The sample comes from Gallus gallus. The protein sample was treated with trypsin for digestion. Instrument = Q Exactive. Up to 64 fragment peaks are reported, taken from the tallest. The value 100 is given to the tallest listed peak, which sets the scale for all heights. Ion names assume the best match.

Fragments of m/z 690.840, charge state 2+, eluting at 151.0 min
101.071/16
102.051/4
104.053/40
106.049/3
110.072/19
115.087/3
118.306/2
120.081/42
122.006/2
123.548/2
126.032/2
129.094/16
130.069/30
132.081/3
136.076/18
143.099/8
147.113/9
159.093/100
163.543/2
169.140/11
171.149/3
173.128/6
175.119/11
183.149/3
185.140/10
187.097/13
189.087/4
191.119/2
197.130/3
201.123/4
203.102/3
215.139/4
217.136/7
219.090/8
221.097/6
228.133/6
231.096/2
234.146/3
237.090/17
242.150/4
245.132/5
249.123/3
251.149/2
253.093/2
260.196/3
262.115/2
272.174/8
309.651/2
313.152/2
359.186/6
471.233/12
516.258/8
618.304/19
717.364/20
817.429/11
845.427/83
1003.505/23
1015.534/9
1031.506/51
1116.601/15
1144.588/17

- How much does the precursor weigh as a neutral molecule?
  1379.665 Da; that is (m/z − 1.00728) times 2.

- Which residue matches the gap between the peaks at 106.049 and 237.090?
  They sit 131.041 apart, and that matches methionine (M) (residue mass 131.040).

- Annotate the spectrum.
  * 106.05 = y1 +S
* 237.09 = y2 +M
* 471.23 = b4
* 618.30 = b5 +F
* 309.65 = b5^2
* 717.36 = b6 +V
* 359.19 = b6^2
* 845.43 = b7 +Q
* 1031.51 = b8 +W
* 516.26 = b8^2
* 1144.59 = b9 +L
* 817.43 = a7
* 1003.51 = a8
* 1116.60 = a9
* 217.14 = int(LM-CO)
* 228.13 = int(VQ)
* 245.13 = int(LM)
* 101.07 = imm(Q)
* 104.05 = imm(M)
* 120.08 = imm(F)
* 159.09 = imm(W)

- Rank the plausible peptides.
  RAQDFVQWLMS, 0.99

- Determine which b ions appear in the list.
  b4, b5, b6, b7, b8 and b9.

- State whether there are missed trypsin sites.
  n = 1; after R1.